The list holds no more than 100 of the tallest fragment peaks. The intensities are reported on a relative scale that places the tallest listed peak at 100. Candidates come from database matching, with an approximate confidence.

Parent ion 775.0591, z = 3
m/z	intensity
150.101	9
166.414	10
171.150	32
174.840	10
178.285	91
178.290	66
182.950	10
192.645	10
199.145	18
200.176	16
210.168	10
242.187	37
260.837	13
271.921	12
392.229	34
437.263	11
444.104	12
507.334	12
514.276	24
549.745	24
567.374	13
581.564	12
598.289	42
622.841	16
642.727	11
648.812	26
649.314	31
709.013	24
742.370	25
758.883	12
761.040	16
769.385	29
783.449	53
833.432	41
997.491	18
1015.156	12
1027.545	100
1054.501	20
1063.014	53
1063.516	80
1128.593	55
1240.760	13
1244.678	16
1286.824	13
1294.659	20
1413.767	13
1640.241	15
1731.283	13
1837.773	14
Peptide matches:
1) VVMSNHDFHKTPEAEEIIAR [possible, 60%]
Precursor neutral mass: 2322.155 Da
Fragment ions: y9 (1027.545) | y18++ iso1 (1063.516) | y10 (1128.593) | y18++ (1063.014) | b10++ (598.289) | a2 (171.150) | b11++ iso1 (649.314) | precursor-NH3+++ (769.385) | b11++ (648.812) | y18+++ (709.013) | y9++ (514.276) | y18-NH3++ (1054.501) | y17++ (997.491) | b2 (199.145)

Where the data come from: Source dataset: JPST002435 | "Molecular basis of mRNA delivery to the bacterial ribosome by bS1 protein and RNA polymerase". Derived from Escherichia coli. Sample conditions: fraction: peptide SEC fraction 8. Protein digestion was performed with trypsin. For these measurements the instrument was Orbitrap Fusion Lumos and fragmentation was done by HCD.